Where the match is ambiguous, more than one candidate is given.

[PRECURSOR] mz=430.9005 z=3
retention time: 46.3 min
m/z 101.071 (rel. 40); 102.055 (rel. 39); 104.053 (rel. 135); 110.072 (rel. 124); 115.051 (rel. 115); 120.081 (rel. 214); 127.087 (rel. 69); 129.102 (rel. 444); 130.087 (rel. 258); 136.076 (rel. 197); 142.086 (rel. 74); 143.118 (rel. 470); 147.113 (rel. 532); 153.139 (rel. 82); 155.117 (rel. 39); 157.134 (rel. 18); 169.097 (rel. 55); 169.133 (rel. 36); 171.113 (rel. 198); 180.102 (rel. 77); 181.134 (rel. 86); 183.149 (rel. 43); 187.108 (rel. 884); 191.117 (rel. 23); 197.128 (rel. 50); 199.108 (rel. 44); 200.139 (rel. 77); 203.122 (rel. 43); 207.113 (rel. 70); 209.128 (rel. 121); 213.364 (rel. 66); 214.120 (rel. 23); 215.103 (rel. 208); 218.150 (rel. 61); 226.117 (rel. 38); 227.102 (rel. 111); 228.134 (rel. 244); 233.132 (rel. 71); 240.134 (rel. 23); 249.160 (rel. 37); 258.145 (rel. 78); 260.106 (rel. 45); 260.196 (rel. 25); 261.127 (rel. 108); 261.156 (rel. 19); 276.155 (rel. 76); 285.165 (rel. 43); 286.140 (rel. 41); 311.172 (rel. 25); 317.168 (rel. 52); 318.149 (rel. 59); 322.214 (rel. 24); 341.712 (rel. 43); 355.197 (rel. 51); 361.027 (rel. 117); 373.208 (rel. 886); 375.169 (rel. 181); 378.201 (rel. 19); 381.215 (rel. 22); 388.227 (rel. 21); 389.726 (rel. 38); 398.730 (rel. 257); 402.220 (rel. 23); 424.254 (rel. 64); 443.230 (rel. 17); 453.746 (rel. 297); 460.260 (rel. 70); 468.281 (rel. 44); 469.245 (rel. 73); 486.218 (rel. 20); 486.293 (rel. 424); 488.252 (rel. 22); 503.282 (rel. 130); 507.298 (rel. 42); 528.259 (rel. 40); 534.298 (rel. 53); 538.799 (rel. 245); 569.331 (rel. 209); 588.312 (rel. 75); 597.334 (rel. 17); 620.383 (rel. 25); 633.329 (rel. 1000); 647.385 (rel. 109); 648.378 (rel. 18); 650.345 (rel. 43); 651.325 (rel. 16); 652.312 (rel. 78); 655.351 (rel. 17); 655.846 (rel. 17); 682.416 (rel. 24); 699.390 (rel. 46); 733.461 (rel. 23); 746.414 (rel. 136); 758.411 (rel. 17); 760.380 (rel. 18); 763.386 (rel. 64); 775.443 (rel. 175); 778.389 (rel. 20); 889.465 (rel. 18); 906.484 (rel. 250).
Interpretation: DVAVMQLRSGSK
ID confidence: 99%
Modifications: none | Molecular formula: C53H95N17O18S | Explained intensity: 34% | Cleavages seen: 8 of 11 | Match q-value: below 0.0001 | Species: Mus musculus | Order not fixed by the main ion series: D1-V2, S9-S11
Identified fragments: 187.108 is a2 | 147.113 is y1 | 129.102 is y1-H2O | 453.746 is y8++ | 130.087 is y1-NH3 | 906.484 is y8 | 538.799 is y10++ | 215.103 is b2 | 775.443 is y7 | 104.053 is imm(M) | 503.282 is y9++ | 647.385 is y6 | 258.145 is a3 | 534.298 is y5 | 286.140 is b3 | 101.071 is imm(Q) | 388.227 is y7++ | 378.201 is y4 | 889.465 is y8-NH3 | 758.411 is y7-NH3
Another precursor seems to contribute: GGIM(ox)LPEK, charge 2, m/z 430.73; its peaks: 115.051 is b2 | 228.134 is b3 | 276.155 is y2 | 373.208 is y3 | 375.169 is b4 | 486.293 is y4 | 488.252 is b5 | 633.329 is y5 | 746.414 is y6

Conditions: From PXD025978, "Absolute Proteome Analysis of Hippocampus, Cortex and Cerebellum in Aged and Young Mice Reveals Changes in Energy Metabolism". The biological source of the sample is Mus musculus. Sample conditions: strain: C57BL/10J; extract: SDS lysate, MED FASP LysC and trypsin digest. The sample was digested using trypsin. Fragmentation: HCD; instrument: Q Exactive HF.